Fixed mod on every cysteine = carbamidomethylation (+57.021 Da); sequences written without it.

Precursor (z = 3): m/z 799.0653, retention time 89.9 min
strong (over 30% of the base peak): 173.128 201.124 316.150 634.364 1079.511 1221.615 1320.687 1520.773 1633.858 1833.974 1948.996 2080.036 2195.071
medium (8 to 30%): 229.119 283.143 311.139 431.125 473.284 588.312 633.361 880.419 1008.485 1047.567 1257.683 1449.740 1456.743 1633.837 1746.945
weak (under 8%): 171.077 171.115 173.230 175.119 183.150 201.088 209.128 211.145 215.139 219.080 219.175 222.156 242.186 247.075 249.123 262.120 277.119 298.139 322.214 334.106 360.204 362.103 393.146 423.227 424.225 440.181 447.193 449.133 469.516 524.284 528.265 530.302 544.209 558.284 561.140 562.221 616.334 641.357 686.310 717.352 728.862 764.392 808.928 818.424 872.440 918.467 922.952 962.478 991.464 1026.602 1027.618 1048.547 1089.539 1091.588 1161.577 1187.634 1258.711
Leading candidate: SLDMDSIIAEVK(+14.02)AQYEDIANR, 0.90
Explained intensity: 77%
Bond coverage: 18 of 20
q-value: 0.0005
Source protein: Keratin, type II cytoskeletal 8 (KRT8, P05787)
Species: Homo sapiens
Stretches of unproven order: S1-L2, A19-N20
Interpreted peaks:
2195.071 y19
173.128 a2
1633.858 y14
1948.996 y17
1520.773 y13
1833.974 y16
1320.687 y11
201.124 b2
316.150 b3
1079.511 y9
1221.615 y10
2080.036 y18
1746.945 y15
1449.740 y12
473.284 y4
1008.485 y8
229.119 int(LD)
588.312 y5
880.419 y7
175.119 y1
219.080 int(DM-CO)
562.221 b5
544.209 b5-H2O
717.352 y6
1089.539 y19-NH3 2+
242.186 int(VK(+14.02))
447.193 b4
449.133 int(DMDS)
360.204 y3
991.464 y8-NH3
247.075 int(DM)
298.139 b3-H2O
201.088 int(AE)
362.103 int(DMD)
808.928 y14-NH3 2+
334.106 int(MDS)

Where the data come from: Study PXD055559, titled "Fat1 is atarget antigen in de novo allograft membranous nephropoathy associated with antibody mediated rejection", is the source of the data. Origin (species): Homo sapiens. Digestion: trypsin. The instrument was Q Exactive.